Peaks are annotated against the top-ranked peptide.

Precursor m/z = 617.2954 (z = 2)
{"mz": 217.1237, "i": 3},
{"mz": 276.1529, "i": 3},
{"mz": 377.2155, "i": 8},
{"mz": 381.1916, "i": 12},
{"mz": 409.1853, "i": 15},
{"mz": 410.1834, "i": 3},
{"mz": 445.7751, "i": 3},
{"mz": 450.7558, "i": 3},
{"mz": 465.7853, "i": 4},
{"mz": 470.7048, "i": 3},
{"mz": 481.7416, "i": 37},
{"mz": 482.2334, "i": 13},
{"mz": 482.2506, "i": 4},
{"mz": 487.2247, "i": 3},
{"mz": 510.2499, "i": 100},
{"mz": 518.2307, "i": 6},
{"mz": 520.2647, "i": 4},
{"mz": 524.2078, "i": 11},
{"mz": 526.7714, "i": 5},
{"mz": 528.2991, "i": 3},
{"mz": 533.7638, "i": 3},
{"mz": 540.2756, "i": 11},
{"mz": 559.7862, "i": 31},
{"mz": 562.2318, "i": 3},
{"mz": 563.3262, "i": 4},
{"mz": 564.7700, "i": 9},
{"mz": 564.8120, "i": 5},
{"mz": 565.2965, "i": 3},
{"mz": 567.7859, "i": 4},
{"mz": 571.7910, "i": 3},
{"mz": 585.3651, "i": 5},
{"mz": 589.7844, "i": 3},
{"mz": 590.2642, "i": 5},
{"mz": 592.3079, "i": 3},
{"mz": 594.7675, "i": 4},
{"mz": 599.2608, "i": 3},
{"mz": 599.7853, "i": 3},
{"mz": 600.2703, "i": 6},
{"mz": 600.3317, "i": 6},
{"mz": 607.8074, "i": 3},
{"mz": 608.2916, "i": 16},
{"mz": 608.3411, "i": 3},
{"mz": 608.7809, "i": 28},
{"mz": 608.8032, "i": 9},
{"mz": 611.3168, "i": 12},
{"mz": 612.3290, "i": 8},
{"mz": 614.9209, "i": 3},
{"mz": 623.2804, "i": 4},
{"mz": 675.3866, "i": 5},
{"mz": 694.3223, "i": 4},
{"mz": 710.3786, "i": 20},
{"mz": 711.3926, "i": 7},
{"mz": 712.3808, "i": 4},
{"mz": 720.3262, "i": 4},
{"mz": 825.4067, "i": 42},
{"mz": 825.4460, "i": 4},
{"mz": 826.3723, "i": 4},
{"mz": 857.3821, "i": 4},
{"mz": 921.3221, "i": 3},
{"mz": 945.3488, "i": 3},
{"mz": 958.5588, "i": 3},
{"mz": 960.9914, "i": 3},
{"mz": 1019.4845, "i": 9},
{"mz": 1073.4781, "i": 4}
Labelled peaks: 377.2155 is y3+ +TTR; 540.2756 is y4+ +Y; 611.3168 is y5+ +A; 710.3786 is y6+ +V; 825.4067 is y7+ +N[+0.9840]; 481.7416 is y8++ +H; 1019.4845 is y9+ +G; 510.2499 is y9++; 559.7862 is y10++ +V; 409.1853 is b4+; 524.2078 is b5+ +N[+0.9840]; 623.2804 is b6+ +V; 694.3223 is b7+ +A; 857.3821 is b8+ +Y; 470.7048 is b9-H2O++; 381.1916 is a4+; 608.2916 is precursor-H2O++; 608.7809 is precursor-NH3++
Ranked matches:
1. DVGHN[+0.9840]VAYTTR: 0.99
Modified residues: deamidation on N5
Mass error: -1.9 ppm
Intensity explained: 65%
Bond coverage: 8 of 10
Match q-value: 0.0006

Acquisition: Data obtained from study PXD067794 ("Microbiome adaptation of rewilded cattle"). Derived from Bos taurus. Conditions of this sample: material: feces; setting: rewilded free-ranging herd, forest and coastal foraging; extract: microbial cell protein, in-gel tryptic digest. Digested with trypsin. Recorded on timsTOF Pro.